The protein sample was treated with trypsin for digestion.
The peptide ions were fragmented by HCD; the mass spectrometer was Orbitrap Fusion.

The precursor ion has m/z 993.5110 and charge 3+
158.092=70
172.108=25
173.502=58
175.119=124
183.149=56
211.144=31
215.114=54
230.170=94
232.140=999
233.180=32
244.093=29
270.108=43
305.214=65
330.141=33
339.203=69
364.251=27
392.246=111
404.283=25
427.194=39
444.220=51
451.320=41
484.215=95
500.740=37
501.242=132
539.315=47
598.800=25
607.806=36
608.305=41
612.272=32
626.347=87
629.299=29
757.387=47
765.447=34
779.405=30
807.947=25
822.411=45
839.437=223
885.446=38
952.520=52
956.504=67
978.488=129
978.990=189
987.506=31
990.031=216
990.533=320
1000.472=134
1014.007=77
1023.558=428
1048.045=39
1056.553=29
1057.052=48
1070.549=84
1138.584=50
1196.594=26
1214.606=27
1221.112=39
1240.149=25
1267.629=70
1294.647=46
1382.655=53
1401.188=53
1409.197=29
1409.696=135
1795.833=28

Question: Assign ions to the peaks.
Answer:
m/z 175.119: y_1 +R
m/z 232.140: y_2 +G
m/z 444.220: y_4 +PD
m/z 501.242: y_5 +G
m/z 629.299: y_6 +Q
m/z 839.437: y_8 +PL
m/z 952.520: y_9 +L
m/z 1023.558: y_10 +A
m/z 1138.584: y_11 +D
m/z 1267.629: y_12 +E
m/z 1382.655: y_13 +D
m/z 990.031: y_18 2+
m/z 392.246: b_1 +(+304.21)-S
m/z 539.315: b_2 +F
m/z 626.347: b_3 +S
m/z 757.387: b_4 +M
m/z 885.446: b_5 +Q
m/z 1000.472: b_6 +D
m/z 1214.606: b_8 +LT
m/z 978.488: b_14 2+
m/z 1014.007: b_15 2+ +A
m/z 1070.549: b_16 2+ +L
m/z 158.092: y_1-NH3
m/z 215.114: y_2-NH3
m/z 330.141: y_3-NH3
m/z 427.194: y_4-NH3
m/z 484.215: y_5-NH3
m/z 612.272: y_6-NH3
m/z 822.411: y_8-NH3
m/z 1196.594: b_8-H2O
m/z 364.251: a_1
m/z 987.506: precursor-H2O 3+
m/z 183.149: internal LP-CO
m/z 211.144: internal LP
m/z 244.093: internal QD
m/z 270.108: internal GPD
m/z 339.203: internal PLQ
m/z 608.305: internal PLQGPD
m/z 305.214: tag ion
m/z 978.990: b_14 2+ iso1
m/z 990.533: y_18 2+ iso1

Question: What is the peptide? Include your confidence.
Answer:
  (+304.21)-SFSMQDLTLIRDEDALPLQGPDGR	99%